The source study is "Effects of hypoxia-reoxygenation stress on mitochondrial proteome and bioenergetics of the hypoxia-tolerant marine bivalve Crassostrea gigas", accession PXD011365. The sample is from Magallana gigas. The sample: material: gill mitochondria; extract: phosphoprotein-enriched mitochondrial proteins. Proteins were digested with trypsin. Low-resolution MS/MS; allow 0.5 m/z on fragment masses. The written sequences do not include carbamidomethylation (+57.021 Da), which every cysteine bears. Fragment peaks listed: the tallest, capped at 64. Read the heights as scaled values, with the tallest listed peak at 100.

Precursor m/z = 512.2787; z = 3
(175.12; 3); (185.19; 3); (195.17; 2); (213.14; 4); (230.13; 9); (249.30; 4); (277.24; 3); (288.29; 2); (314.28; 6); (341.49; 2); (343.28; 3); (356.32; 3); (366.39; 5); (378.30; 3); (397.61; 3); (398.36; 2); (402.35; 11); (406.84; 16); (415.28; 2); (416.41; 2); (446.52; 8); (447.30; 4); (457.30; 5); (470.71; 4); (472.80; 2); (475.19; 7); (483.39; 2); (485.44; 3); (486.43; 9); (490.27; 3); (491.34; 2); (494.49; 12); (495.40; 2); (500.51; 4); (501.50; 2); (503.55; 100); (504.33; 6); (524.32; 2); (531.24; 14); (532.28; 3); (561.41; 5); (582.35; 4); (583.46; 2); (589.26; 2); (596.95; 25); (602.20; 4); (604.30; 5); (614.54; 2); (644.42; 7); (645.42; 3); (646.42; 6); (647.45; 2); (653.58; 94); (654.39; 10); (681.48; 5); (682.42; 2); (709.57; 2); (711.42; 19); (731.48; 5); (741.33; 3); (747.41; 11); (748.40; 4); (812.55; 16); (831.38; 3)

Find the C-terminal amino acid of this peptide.
It is lysine (K).

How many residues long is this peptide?
14 residues in total.

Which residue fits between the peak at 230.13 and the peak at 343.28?
The gap amounts to 113.15; the matching residue is leucine or isoleucine (L/I) at residue mass 113.08.

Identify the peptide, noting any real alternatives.
1) TQLADDPIVNAHLK (prob. 0.99)

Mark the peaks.
b2 at 230.13, b3 at 343.28, y8^2 at 446.52, y9^2 at 503.55, y5 at 582.35, y11^2 at 596.95, y12^2 at 653.58, y6 at 681.48, y6 isotope at 682.42, b7 at 741.33